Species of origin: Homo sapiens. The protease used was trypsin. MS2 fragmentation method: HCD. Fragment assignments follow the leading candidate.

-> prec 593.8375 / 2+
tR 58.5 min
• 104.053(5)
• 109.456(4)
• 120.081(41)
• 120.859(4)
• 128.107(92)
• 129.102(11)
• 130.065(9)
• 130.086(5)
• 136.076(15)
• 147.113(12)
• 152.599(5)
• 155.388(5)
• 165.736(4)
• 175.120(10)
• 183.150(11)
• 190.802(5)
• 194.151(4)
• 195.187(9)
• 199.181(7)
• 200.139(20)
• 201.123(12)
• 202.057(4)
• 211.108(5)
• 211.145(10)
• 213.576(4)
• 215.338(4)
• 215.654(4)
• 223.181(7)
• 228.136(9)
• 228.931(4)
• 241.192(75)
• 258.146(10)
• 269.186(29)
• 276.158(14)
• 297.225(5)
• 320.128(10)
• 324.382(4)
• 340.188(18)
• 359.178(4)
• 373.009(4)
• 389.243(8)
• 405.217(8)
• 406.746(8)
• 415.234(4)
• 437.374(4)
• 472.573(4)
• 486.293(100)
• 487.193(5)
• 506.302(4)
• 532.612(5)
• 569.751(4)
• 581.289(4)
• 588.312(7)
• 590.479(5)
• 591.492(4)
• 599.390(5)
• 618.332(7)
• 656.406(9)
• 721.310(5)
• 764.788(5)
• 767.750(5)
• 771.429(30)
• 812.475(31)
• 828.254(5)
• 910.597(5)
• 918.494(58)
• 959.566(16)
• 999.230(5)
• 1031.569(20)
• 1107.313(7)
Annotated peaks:
| m/z | ion |
|---|---|
| 120.081 | imm F |
| 128.107 | a(1) |
| 129.102 | y(1)-H2O |
| 130.086 | y(1)-NH3 |
| 147.113 | y(1) |
| 183.150 | int(IP-CO) |
| 211.145 | int(IP) |
| 241.192 | a(2) |
| 258.146 | y(2)-H2O |
| 269.186 | b(2) |
| 276.158 | y(2) |
| 320.128 | int(FDG) |
| 340.188 | int(PLE) |
| 389.243 | y(3) |
| 486.293 | y(4) |
| 588.312 | b(5) |
| 656.406 | y(6) |
| 771.429 | y(7) |
| 918.494 | y(8) |
| 1031.569 | y(9) |
Proposed peptide: [Acetyl]-ILFDGIPLEK, 0.99
Modifications: acetylation on the N-terminus
Theoretical neutral mass: 1185.6645 Da
Error: -3.4 ppm
Intensity explained: 63%
Stretches of unproven order: none